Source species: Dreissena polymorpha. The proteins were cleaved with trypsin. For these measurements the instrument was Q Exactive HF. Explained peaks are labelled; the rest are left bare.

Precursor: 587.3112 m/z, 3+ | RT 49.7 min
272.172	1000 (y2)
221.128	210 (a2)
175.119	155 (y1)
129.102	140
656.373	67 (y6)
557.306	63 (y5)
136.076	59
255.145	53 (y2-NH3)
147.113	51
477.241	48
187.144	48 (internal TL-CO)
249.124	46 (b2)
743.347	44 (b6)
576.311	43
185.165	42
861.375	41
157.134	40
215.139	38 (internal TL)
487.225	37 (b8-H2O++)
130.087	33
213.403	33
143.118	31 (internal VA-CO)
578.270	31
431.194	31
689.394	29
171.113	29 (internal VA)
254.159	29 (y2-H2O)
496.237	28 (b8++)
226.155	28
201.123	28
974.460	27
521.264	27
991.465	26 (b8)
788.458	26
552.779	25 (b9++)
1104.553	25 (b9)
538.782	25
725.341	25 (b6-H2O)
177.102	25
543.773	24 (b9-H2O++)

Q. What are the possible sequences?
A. TFNKHDFTLVAVDPR
Confidence: 99%

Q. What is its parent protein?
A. AB hydrolase-1 domain-containing protein (DPMN_170270, A0A9D4IEF1), residues 98 to 112.

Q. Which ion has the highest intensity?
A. m/z 272.172 is y2: the last 2 residues (PR), charge 1+.